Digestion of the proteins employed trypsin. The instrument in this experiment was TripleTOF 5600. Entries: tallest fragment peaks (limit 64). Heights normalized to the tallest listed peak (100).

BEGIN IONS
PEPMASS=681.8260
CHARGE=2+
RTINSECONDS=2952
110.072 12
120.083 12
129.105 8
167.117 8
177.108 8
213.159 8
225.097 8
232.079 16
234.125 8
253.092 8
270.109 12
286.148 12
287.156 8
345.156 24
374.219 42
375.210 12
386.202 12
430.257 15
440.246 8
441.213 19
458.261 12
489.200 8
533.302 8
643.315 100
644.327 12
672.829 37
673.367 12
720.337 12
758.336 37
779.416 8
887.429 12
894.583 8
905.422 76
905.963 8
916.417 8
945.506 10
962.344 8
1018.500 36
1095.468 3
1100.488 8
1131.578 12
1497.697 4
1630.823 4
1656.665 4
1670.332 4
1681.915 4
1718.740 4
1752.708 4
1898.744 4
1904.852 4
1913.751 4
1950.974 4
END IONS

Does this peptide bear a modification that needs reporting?
No modification to report.

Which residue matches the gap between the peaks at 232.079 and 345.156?
It works out to 113.077, which fits leucine or isoleucine (L/I) (residue mass 113.084).

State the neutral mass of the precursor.
By the relation M = (m/z − 1.00728) × 2, M is 1361.637 Da.

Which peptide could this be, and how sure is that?
QCLIFDGPDAGAR
ID confidence: 99%

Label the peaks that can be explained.
120.083 immonium F
232.079 b2
270.109 internal DGP
286.148 y3-NH3
345.156 b3
374.219 y4
441.213 b4-NH3
643.315 y7
672.829 p-H2O^2
720.337 b6
758.336 y8
905.422 y9
1018.500 y10
1100.488 b11-NH3
1131.578 y11

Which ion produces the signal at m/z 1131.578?
Identity of m/z 1131.578: y11 - the last 11 residues (LIFDGPDAGAR), charge 1+.

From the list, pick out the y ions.
y4, y7, y8, y9, y10 and y11.

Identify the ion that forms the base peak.
m/z 643.315 corresponds to y7, i.e. the last 7 residues (GPDAGAR), charge 1+.

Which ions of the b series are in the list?
b2, b3 and b6.